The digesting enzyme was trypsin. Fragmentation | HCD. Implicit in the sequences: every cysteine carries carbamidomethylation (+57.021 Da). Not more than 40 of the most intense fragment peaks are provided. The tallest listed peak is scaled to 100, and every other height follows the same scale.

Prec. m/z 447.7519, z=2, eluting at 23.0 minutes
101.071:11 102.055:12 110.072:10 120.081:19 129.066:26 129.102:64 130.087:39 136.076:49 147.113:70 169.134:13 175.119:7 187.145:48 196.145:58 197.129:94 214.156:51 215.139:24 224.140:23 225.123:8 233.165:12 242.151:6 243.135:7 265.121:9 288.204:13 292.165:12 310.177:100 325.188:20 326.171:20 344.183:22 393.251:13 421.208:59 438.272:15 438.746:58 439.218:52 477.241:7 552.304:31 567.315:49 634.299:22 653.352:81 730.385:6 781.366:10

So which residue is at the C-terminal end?
Residue: lysine (K).

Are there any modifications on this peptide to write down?
Negative.

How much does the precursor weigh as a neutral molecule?
Neutral mass: 893.489 Da; formula: (m/z − 1.00728) × 2.

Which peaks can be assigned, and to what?
a1 at 101.07; Imm-E at 102.06; y1-H2O at 129.10; y1-NH3 at 130.09; Imm-Y at 136.08; y1 at 147.11; internal IT-CO at 187.15; internal IT-H2O at 197.13; a2 at 214.16; internal IT at 215.14; b2-H2O at 224.14; b2-NH3 at 225.12; b2 at 242.15; internal IE at 243.14; y2-H2O at 292.17; y2 at 310.18; b3-H2O at 325.19; b3-NH3 at 326.17; internal TIE at 344.18; y3-H2O at 421.21; b4-H2O at 438.27; precursor-H2O 2+ at 438.75; y3 at 439.22; y4 at 552.30; b5-H2O at 567.32; y5 at 653.35; b6-H2O at 730.39

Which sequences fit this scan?
QITIEYK (prob. 85%); or QITLEYK (prob. 15%)

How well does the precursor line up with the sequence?
Error in ppm: +3.8 (calculated m/z 447.7502).